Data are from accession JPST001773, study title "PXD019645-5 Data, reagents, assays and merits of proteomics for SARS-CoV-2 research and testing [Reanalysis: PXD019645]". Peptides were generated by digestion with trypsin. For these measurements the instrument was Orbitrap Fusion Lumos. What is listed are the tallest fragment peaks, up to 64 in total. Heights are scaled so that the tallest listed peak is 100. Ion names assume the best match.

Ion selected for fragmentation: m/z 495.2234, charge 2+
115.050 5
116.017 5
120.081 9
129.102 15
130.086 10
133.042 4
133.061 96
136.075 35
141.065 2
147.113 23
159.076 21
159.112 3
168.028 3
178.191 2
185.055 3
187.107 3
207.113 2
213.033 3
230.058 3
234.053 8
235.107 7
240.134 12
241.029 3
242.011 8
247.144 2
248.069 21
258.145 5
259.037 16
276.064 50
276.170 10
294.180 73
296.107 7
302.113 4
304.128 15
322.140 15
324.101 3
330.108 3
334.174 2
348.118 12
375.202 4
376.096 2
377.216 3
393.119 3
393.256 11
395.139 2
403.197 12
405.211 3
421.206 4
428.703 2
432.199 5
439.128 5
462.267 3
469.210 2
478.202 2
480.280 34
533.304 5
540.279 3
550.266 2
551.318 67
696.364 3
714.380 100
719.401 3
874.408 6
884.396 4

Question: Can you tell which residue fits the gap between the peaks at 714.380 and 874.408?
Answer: Measured gap 160.028 versus residue mass 160.031: a match to cysteine (C) with carbamidomethylation.

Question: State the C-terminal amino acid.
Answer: Lysine [K].

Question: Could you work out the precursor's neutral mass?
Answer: It comes to 988.432 Da, via (m/z − 1.00728) × 2.

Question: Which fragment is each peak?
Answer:
m/z 147.11: y_1
m/z 294.18: y_2
m/z 480.28: y_4
m/z 551.32: y_5
m/z 714.38: y_6
m/z 874.41: y_7
m/z 276.06: b_2
m/z 439.13: b_3
m/z 129.10: y_1-H2O
m/z 130.09: y_1-NH3
m/z 276.17: y_2-H2O
m/z 462.27: y_4-H2O
m/z 533.30: y_5-H2O
m/z 696.36: y_6-H2O
m/z 428.70: y_7-H2O^2+
m/z 248.07: a_2
m/z 141.07: internal AS-H2O
m/z 159.08: internal AS
m/z 159.11: internal SV-CO
m/z 187.11: internal SV
m/z 207.11: internal YA-CO
m/z 235.11: internal YA
m/z 240.13: internal ASV-H2O
m/z 247.14: internal VF
m/z 258.15: internal ASV
m/z 296.11: internal C[+57.0215]Y-CO
m/z 304.13: internal YAS-H2O
m/z 322.14: internal YAS
m/z 324.10: internal C[+57.0215]Y
m/z 334.17: internal SVF
m/z 395.14: internal C[+57.0215]YA
m/z 405.21: internal ASVF
m/z 421.21: internal YASV
m/z 120.08: imm F
m/z 133.04: imm C(cam)
m/z 136.08: imm Y

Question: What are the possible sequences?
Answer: {"DC[+57.0215]YASVFK": 0.99}

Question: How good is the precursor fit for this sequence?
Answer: The calculated m/z comes out at 495.2235, for an error of -0.2 ppm.

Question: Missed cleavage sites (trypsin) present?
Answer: Count: 0.

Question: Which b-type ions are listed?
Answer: b2 and b3.